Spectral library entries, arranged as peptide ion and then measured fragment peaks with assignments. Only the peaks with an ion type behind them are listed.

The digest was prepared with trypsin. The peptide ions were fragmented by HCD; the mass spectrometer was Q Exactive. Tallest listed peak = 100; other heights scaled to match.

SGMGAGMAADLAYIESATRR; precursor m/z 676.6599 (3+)
129.066: 12% = int(GA); 131.081: 7% = int(SA-CO); 136.076: 47% = Y immonium; 141.066: 7% = int(SA-H2O); 143.082: 10% = int(AA); 145.061: 14% = b2; 155.081: 7% = int(AT-H2O); 157.133: 7% = int(LA-CO); 158.092: 8% = y1-NH3; 159.076: 11% = int(SA);
161.074: 15% = int(GM-CO); 173.092: 15% = int(AT); 175.119: 75% = y1; 185.128: 8% = int(LA); 186.088: 15% = int(GAG); 189.069: 32% = int(GM); 201.123: 14% = int(DL-CO); 229.117: 7% = int(DL); 246.091: 8% = int(GMG); 258.087: 7% = b3-H2O;
258.109: 12% = int(AAD); 260.106: 24% = int(MGA); 274.121: 8% = int(MAA); 276.102: 10% = b3; 300.156: 10% = int(ADL); 315.110: 10% = b4-H2O; 317.127: 7% = int(GMGA); 333.122: 12% = b4; 371.194: 8% = int(AADL); 386.147: 7% = b5-H2O;
404.159: 8% = b5; 443.168: 10% = b6-H2O; 498.269: 9% = y8^2+; 533.786: 11% = y9^2+; 573.312: 14% = y5-NH3; 647.840: 18% = y11^2+; 683.355: 31% = y12^2+; 702.352: 23% = y6-NH3; 718.878: 60% = y13^2+; 784.398: 24% = y14^2+;
812.909: 100% = y15^2+; 815.438: 18% = y7-NH3; 832.464: 7% = y7; 848.427: 36% = y16^2+; 876.938: 91% = y17^2+; 978.499: 20% = y8-NH3; 995.530: 8% = y8; 1049.538: 19% = y9-NH3
Confidence: 0.99

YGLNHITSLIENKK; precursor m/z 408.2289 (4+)
129.102: 51% = y1-H2O; 130.086: 11% = y1-NH3; 136.076: 100% = Y immonium; 147.112: 13% = y1; 193.097: 2% = a2; 221.092: 2% = b2; 257.197: 2% = y2-H2O; 275.207: 9% = y2; 316.190: 2% = y5^2+; 354.175: 2% = int(ENK-H2O);
365.193: 7% = int(LNH); 372.187: 3% = int(ENK); 372.225: 3% = y3-NH3; 389.250: 11% = y3; 422.213: 6% = int(GLNH); 466.240: 2% = int(NHIT); 500.282: 11% = y4-H2O; 518.294: 17% = y4; 557.284: 3% = a5; 585.276: 4% = b5;
631.379: 13% = y5; 744.462: 3% = y6; 868.432: 2% = b8-H2O
Confidence: 0.99

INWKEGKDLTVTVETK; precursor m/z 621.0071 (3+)
129.102: 100% = y1-H2O; 130.087: 15% = y1-NH3; 147.113: 19% = y1; 159.091: 29% = W immonium; 200.139: 8% = a2; 211.107: 8% = b2-NH3; 228.134: 19% = b2; 230.150: 9% = y2-H2O; 248.160: 32% = y2; 312.154: 3% = int(DLT-H2O);
330.166: 6% = int(DLT); 359.192: 18% = y3-H2O; 377.203: 10% = y3; 429.221: 3% = int(NWK); 476.272: 8% = y4; 559.312: 3% = y5-H2O; 577.318: 20% = y5; 676.390: 11% = y6; 724.407: 5% = y13^2+; 777.435: 11% = y7;
890.520: 4% = y8; 1005.545: 4% = y9
Confidence: 0.99